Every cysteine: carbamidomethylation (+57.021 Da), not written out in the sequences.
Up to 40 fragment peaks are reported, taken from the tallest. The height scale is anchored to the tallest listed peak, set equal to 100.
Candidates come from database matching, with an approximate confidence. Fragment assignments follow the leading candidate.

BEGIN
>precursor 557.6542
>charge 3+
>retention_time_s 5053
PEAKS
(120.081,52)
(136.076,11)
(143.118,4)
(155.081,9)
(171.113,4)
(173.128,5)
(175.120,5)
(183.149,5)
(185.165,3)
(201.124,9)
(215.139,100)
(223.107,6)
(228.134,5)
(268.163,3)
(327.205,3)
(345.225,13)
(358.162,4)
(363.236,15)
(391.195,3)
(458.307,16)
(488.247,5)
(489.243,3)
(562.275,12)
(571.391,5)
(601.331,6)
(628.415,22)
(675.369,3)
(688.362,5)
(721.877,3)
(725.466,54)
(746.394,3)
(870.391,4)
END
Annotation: {"175.120": "y1", "345.225": "y3", "458.307": "y4", "571.391": "y5", "628.415": "y6", "725.466": "y7", "363.236": "y7^2+", "171.113": "b2", "228.134": "b3", "143.118": "a2", "155.081": "int(PG)", "268.163": "int(PGL)", "358.162": "int(LED)", "120.081": "immonium F"}
Plausible peptides:
1) VAGLLEDTFPGLLGLR	99%
Modifications: none | Chemical formula: C77H127N19O22 | Bonds covered: 8 of 15 | Neutral mass: 1669.941 Da | Order taken from the database: V1-A2, L4-F9, G14-L15

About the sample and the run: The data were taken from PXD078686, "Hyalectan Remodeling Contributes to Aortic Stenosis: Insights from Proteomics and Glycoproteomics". The sample material stems from Homo sapiens. The sample: material: aortic valve leaflet; extract: 4 M guanidine hydrochloride extract (core matrisome), deglycosylated. The peptides result from digestion with trypsin. Instrument and fragmentation method: Q Exactive HF, HCD.